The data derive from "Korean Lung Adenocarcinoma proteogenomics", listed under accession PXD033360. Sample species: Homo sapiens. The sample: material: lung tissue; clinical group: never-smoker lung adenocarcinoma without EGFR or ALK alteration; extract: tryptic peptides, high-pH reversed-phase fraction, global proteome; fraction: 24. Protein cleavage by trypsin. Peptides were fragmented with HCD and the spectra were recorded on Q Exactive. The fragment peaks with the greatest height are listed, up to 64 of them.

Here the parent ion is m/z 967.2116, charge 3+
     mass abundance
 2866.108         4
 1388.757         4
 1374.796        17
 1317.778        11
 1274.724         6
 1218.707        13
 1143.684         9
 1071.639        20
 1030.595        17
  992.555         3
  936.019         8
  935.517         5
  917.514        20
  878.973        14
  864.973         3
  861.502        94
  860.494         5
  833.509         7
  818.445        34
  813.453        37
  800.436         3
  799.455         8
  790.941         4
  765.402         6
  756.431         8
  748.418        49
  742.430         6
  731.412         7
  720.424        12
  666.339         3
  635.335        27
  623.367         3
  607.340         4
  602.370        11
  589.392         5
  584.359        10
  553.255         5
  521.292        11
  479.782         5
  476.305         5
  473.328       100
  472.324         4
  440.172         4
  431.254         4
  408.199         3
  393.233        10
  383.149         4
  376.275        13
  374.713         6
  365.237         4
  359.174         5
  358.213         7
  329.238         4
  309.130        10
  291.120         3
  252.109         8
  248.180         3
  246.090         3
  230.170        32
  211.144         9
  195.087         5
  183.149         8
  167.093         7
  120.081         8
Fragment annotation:
376.275,y1 +K(tmt)
473.328,y2 +P
602.370,y3 +E
731.412,y4 +E
818.445,y5 +S
917.514,y6 +V
1030.595,y7 +L
1143.684,y8 +L
1274.724,y9 +M
1388.757,y10 +N
393.233,b1 +(tmt)-Y
521.292,b2 +Q
635.335,b3 +N
748.418,b4 +L
861.502,b5 +L
1071.639,b7 +PL
1218.707,b8 +F
1317.778,b9 +V
1374.796,b10 +G
756.431,b11^2 +H
813.453,b12^2 +N
878.973,b13^2 +M
935.517,b14^2 +L
584.359,y3-H2O
800.436,y5-H2O
365.237,a1
607.340,a3
720.424,a4
833.509,a5
167.093,int(GH-CO)
183.149,int(LP-CO)
195.087,int(GH)
211.144,int(LP)
246.090,int(NM)
252.109,int(HN)
309.130,int(GHN)
358.213,int(PLF)
359.174,int(NML)
383.149,int(HNM)
408.199,int(VGHN)
440.172,int(GHNM)
120.081,immonium F
230.170,tag ion
936.019,b14^2 13C
Best candidate: (tmt)-YQNLLPLFVGHNMLLVSEEPK(tmt)
Confidence: 99%
Alternatives: none close
PTMs: a TMT 6/10/11-plex tag on the N-terminus and a TMT 6/10/11-plex tag on K21; Elemental formula: C129[13C]8H217N29[15N]2O35S; Calculated monoisotopic mass: 2898.6083 Da; Explained intensity: 89%; Bond coverage: 19 of 20; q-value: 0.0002; From protein: Large ribosomal subunit protein uL10m (MRPL10, Q7Z7H8); Taxon: Homo sapiens; Measured neutral mass: 2898.613 Da; Residues the ladder does not order: P6-L7